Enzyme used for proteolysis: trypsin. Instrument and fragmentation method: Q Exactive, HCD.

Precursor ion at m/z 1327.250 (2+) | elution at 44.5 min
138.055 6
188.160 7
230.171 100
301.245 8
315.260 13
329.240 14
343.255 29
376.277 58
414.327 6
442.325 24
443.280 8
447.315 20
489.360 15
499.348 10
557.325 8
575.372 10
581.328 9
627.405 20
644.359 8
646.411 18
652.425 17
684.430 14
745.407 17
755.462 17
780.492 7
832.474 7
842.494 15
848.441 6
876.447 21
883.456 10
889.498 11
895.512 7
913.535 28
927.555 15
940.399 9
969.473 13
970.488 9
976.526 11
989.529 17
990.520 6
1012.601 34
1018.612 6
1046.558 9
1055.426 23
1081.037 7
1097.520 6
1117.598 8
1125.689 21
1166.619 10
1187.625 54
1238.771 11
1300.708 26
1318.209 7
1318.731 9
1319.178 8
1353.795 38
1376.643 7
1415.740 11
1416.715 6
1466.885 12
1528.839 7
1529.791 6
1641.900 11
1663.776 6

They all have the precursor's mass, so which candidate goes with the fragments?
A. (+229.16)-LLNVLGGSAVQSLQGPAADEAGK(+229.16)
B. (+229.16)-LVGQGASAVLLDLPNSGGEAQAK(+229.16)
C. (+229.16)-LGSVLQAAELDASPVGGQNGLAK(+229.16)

Which one? B, (+229.16)-LVGQGASAVLLDLPNSGGEAQAK(+229.16). Counting the matched b and y ions gives 2 for A, 25 for B and 3 for C.

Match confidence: 0.99
Peak assignments:
  376.277 y1
  447.315 y2
  575.372 y3
  646.411 y4
  832.474 y6
  889.498 y7
  976.526 y8
  1187.625 y10
  1300.708 y11
  1415.740 y12
  1528.839 y13
  1641.900 y14
  343.255 b1
  442.325 b2
  499.348 b3
  627.405 b4
  684.430 b5
  755.462 b6
  842.494 b7
  913.535 b8
  1012.601 b9
  1125.689 b10
  1238.771 b11
  1353.795 b12
  1466.885 b13
  315.260 a1
  414.327 a2
  1318.731 precursor-NH3^2+
  230.171 cleaved tag